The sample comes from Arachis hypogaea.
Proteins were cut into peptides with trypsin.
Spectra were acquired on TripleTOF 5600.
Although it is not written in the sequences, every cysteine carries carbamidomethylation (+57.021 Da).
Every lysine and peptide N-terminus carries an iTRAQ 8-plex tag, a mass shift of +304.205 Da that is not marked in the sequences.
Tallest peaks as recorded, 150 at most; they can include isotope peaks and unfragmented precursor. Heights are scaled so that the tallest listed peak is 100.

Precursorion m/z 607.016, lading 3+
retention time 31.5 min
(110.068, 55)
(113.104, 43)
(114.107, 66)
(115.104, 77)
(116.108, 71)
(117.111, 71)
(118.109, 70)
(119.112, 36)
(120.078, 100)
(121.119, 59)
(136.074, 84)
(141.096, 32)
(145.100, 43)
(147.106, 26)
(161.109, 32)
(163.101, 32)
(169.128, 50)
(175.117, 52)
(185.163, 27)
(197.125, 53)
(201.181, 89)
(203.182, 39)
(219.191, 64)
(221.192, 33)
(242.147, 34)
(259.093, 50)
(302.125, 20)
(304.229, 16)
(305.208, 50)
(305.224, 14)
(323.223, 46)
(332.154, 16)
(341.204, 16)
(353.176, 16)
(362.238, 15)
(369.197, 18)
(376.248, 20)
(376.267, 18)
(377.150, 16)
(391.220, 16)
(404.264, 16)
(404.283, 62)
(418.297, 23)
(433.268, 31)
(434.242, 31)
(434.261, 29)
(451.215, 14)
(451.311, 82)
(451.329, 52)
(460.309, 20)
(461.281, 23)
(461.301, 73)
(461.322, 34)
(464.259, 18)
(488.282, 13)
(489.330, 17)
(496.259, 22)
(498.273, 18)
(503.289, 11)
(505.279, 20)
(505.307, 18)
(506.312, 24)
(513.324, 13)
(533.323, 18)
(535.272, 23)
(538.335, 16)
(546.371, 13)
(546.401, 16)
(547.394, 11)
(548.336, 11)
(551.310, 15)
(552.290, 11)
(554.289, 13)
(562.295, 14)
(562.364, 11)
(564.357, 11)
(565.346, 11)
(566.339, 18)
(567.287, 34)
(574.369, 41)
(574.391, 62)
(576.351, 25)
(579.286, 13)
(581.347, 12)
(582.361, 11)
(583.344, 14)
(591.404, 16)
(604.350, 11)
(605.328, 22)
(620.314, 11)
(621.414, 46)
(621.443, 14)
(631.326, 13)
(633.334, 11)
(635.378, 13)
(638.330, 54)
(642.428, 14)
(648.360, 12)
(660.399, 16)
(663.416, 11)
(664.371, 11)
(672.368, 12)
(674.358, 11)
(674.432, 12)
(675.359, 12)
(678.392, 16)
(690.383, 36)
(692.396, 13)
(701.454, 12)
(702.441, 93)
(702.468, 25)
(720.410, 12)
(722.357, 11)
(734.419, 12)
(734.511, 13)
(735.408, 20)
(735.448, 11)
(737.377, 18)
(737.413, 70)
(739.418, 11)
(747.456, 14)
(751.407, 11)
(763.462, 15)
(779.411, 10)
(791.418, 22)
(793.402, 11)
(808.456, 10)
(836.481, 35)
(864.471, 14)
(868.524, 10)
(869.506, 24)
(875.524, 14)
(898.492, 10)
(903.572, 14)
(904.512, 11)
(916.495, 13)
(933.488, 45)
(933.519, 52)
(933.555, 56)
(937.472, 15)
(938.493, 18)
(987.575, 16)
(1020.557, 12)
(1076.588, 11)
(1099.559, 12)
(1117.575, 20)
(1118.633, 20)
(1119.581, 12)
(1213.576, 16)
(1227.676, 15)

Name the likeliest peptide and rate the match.
* VGIQPSPVVAAFSSR (confidence 99%)

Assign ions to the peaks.
113.104 = tag reporter, 114.107 = tag reporter, 115.104 = tag reporter, 116.108 = tag reporter, 117.111 = tag reporter, 118.109 = tag reporter, 119.112 = tag reporter, 121.119 = tag reporter, 175.117 = y1, 332.154 = y3-NH3, 369.197 = y7 2+, 404.283 = b1, 461.301 = b2, 496.259 = y4, 546.401 = a3, 567.287 = y5, 574.391 = b3, 620.314 = y6-H2O, 638.330 = y6, 702.441 = b4, 868.524 = b6-H2O, 869.506 = b6-NH3, 916.495 = y9-NH3, 933.519 = y9, 1020.557 = y10

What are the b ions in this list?
b1, b2, b3 and b4.

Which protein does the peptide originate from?
Subtilisin-like protease SBT1.7 (Ahy_A01g003473, A0A445ETI5), residues 477 to 491; number of other genes with the same peptide: 1.